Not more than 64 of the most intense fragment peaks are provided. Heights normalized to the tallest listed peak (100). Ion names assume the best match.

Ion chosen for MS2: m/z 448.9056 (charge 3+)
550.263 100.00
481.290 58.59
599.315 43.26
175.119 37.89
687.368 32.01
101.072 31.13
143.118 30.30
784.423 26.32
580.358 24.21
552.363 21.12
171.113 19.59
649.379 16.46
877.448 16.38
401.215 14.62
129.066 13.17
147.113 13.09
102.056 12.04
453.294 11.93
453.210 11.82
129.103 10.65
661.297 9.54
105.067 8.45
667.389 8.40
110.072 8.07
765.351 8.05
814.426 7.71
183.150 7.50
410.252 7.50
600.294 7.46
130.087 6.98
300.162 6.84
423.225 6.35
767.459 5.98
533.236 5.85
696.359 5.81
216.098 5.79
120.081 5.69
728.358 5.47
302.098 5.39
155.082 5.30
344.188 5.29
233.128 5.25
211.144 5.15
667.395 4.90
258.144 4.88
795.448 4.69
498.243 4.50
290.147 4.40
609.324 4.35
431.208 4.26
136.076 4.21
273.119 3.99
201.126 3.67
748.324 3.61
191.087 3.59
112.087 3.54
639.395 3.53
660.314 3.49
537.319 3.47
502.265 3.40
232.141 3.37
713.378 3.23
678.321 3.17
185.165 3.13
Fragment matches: immonium Q (101.07), immonium R-17 (112.09), internal GA (129.07), immonium Y (136.08), internal AV-28 (143.12), internal AV (171.11), y1 (175.12), internal SQ (216.10), b5-18^2+ (232.14), internal AVS (258.14), y2-17 (273.12), y2 (290.15), b4 (410.25), y3 (453.21), a5 (453.29), b5 (481.29), y4-17 (533.24), y4 (550.26), a6 (552.36), b6 (580.36), a7 (639.40), b7-18 (649.38), y5-18 (660.31), y5-17 (661.30), b7 (667.39), y5 (678.32), y6-17 (748.32), y6 (765.35), a8 (767.46), b8 (795.45)
Candidate peptides: {"RPVGAVSQPYDR": "confident"}
Modified residues: none | Elemental formula: C58H93N19O18 | Explained intensity: 60% | Backbone bonds with an ion: 8 of 11 | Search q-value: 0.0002 | From protein: asparagine synthase (glutamine-hydrolyzing) (asnO2, A0ABY3YU25) | Residues: 579-590 | Species: Streptomyces rimosus | Measured neutral mass: 1343.695 Da | Order taken from the database: R1-G4

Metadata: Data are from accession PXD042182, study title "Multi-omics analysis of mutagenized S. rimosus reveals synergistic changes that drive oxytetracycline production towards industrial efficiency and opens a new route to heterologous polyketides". The biological material was derived from Streptomyces rimosus subsp. rimosus. Sample details: material: cells. Protease: trypsin. Acquisition instrument: Q Exactive HF. Charge deconvolution was applied to those fragments whose charge was readable.